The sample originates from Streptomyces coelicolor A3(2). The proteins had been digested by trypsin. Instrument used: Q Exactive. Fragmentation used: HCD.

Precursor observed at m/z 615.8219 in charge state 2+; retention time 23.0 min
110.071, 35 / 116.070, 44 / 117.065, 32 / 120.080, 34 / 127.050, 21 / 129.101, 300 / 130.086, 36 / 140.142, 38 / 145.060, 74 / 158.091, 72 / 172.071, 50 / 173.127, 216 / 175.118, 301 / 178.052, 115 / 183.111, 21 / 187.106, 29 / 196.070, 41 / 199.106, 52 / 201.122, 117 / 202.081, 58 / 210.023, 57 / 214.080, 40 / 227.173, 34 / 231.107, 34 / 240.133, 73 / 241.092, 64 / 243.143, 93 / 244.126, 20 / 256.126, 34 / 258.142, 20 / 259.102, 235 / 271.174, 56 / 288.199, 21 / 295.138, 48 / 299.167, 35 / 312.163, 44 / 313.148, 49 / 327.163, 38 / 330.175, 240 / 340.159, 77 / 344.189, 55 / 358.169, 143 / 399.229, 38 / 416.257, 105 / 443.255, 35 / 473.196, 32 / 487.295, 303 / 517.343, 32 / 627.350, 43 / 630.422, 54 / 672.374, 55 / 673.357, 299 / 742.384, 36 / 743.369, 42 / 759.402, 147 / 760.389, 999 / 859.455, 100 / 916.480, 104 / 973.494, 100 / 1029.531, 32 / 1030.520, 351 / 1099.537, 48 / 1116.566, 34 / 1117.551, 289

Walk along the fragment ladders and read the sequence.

The precursor, m/z 615.8219 with charge state 2+, has neutral mass 1229.629 Da.

Stepping through the y ions from the C-terminus, beginning from water plus a proton (19.018):
y1 175.118: +156.100 = R
y2 288.199: +113.081 = L/I
y? 416.257: +128.058 = a gap that could be Q, or A + G
y? 487.295: +71.038 = A
y? 673.357: +186.062 = a gap that could be W, or A + D, or E + G
y? 760.389: +87.032 = S
y? 859.455: +99.066 = V
y? 916.480: +57.025 = G
y? 973.494: +57.014 = G
y? 1030.520: +57.026 = G
y? 1117.551: +87.031 = S
From the last y ion to the intact peptide (MH+): 113.09 = L/I

b ladder from the N-terminus, baseline proton = 1.007:
b2 201.122: +200.115 = a gap that could be L/I + S, or T + V
b3 258.142: +57.020 = G

Together the steps give LSGGGVS{186.062}A{128.058}LR, with each open stretch written as its mass. L stands for leucine or isoleucine, which have the same mass.

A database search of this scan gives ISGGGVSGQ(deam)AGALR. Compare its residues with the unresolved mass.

The gap of 186.062 is GQ(deam), calculated 186.064.
The gap of 128.058 is GA, calculated 128.059.
Calculated mass 1229.636 Da; observed 1229.629 Da.

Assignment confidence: probable, 95%
Peak annotations: 117.07 internal SG-CO, 127.05 internal SG-H2O, 145.06 internal SG, 158.09 y1-NH3, 172.07 internal GGG, 173.13 a2, 175.12 y1, 183.11 b2-H2O, 187.11 internal VS, 201.12 b2, 202.08 internal SGG, 240.13 b3-H2O, 244.13 internal GVS, 258.14 b3, 259.10 internal SGGG, 271.17 y2-NH3, 288.20 y2, 399.23 y4-NH3, 416.26 y4, 487.30 y5, 673.36 y7, 742.38 y8-H2O, 743.37 y8-NH3, 760.39 y8, 859.46 y9, 916.48 y10, 973.49 y11, 1030.52 y12, 1099.54 y13-H2O, 1117.55 y13